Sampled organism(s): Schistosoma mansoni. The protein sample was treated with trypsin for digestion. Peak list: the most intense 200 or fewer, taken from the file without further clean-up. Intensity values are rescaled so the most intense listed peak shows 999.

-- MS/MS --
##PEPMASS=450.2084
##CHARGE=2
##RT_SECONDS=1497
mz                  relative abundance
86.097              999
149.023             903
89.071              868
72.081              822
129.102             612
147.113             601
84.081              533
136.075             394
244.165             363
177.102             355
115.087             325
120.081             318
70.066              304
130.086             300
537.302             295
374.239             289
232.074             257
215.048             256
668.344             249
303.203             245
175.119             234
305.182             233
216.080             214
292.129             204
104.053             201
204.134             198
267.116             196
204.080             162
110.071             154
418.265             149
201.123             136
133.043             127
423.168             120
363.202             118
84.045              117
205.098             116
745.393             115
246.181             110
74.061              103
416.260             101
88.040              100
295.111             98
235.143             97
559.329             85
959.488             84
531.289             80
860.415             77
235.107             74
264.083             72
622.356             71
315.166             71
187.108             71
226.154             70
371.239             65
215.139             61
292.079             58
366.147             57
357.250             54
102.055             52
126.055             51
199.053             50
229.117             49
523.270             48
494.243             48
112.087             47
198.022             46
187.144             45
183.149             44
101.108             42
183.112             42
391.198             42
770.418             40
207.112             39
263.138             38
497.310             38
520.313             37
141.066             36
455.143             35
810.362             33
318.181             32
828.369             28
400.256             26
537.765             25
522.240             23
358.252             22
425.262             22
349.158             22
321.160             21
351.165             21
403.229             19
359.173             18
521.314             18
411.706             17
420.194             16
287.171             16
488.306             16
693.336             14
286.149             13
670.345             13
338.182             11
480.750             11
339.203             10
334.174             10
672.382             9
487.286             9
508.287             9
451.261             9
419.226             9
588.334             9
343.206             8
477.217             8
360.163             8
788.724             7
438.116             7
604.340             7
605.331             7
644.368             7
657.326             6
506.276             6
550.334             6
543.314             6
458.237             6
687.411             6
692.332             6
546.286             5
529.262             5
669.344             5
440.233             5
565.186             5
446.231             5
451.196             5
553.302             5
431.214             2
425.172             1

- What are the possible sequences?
  AC[+57.0215]MYAGVK
Match confidence: 99%

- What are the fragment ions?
  147.113 y1, 246.181 y2, 303.203 y3, 374.239 y4, 537.302 y5, 668.344 y6, 828.369 y7, 232.074 b2, 129.102 y1-H2O, 130.086 y1-NH3, 204.080 a2, 292.129 int. YAG, 366.147 int. MYA, 391.198 int. YAGV, 423.168 int. MYAG, 455.143 int. C[+57.0215]MY, 72.081 imm. V, 84.081 imm. K-NH3, 101.108 imm. K, 104.053 imm. M, 133.043 imm. C(cam), 136.075 imm. Y, 669.344 y6+i